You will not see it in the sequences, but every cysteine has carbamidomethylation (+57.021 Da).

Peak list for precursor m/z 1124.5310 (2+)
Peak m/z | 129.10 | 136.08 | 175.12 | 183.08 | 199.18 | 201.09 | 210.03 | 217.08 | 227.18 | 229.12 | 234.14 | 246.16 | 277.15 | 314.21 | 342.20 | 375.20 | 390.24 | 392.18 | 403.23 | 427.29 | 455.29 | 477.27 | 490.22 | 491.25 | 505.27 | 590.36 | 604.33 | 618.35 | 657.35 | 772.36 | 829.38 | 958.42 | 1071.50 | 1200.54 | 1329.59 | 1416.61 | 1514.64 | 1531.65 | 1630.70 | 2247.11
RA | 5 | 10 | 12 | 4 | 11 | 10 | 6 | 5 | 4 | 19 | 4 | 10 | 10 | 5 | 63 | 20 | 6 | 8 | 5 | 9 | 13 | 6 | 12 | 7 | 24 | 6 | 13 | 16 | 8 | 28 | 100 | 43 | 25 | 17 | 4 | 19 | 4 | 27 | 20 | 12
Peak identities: [(175.12, "y1"), (246.16, "y2"), (375.20, "y3"), (490.22, "y4"), (772.36, "y7"), (829.38, "y8"), (958.42, "y9"), (1071.50, "y10"), (1200.54, "y11"), (1329.59, "y12"), (1416.61, "y13"), (1531.65, "y14"), (1630.70, "y15"), (229.12, "b2"), (342.20, "b3"), (455.29, "b4"), (618.35, "b5"), (1514.64, "y14-17"), (314.21, "a3"), (427.29, "a4"), (590.36, "a5"), (183.08, "internal-EA-18"), (199.18, "internal-IL-28"), (201.09, "internal-EA"), (217.08, "internal-SE"), (227.18, "internal-IL"), (277.15, "internal-LY"), (390.24, "internal-ILY"), (491.25, "internal-LYVD"), (505.27, "internal-DILY"), (136.08, "immonium Y")]
Top hit: LDILYVDSEELEGPNADEAR
Match probability: 99%
Alternatives: none close
Molecular formula: C96H150N24O38 | Precursor error: -3.0 ppm | Share of listed intensity explained: 90% | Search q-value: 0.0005 | Organism: Trypanosoma brucei | Neutral mass: 2247.047 Da

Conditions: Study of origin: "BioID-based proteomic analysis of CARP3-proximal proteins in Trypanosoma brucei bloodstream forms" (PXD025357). The sample was sourced from Trypanosoma brucei. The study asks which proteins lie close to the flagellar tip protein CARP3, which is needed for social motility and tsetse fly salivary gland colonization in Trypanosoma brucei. Conditions of this sample: material: cells; time: bloodstream form. Peptides were generated by digestion with trypsin. The instrument was Q Exactive. Note that fragments of known charge are reported as if singly charged.